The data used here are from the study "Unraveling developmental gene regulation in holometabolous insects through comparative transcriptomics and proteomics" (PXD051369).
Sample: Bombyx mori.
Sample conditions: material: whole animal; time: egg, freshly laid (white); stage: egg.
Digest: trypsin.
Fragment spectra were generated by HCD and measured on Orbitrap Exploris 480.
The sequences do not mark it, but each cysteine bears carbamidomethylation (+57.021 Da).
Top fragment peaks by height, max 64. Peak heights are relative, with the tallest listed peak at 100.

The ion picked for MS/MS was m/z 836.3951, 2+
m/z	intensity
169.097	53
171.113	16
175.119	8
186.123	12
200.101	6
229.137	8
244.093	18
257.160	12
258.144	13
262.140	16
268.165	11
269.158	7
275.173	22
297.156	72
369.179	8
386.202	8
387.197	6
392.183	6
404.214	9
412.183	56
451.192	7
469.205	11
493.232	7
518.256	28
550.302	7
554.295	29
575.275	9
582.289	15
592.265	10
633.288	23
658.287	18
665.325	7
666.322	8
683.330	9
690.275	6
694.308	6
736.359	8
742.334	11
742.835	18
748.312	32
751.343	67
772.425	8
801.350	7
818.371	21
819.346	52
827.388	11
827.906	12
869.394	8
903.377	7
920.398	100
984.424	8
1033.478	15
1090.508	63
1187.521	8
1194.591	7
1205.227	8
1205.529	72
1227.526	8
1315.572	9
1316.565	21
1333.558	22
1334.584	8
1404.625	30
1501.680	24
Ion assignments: 275.173 [y2], 404.214 [y3], 518.256 [y4], 633.288 [y5], 748.312 [y6], 819.346 [y7], 920.398 [y8], 1033.478 [y9], 1090.508 [y10], 1205.529 [y11], 1404.625 [y13], 1501.680 [y14], 751.343 [y14^2], 171.113 [b2], 268.165 [b3], 582.289 [b6], 257.160 [y2-18], 258.144 [y2-17], 386.202 [y3-18], 903.377 [y8-17], 1187.521 [y11-18], 1315.572 [y12-18], 1316.565 [y12-17], 658.287 [y12-18^2], 694.308 [y13-17^2], 742.334 [y14-18^2], 742.835 [y14-17^2], 554.295 [a6], 827.388 [prec-18^2], 169.097 [int. PA], 200.101 [int. AQ], 244.093 [int. QN[+0.9840]], 297.156 [int. PAQ], 412.183 [int. PAQN[+0.9840]], 469.205 [int. PAQN[+0.9840]G]
First choice: AVPAQN[+0.9840]GLTADDNEQK, 99%
Modified residues: deamidation on N6
Chemical formula: C68H110N20O29
Theoretical neutral mass: 1670.7748 Da
Share of listed intensity explained: 78%
Backbone bonds with an ion: 12 of 15
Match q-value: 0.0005
Residues the ladder does not order: A1-V2, A4-Q5, Q15-K16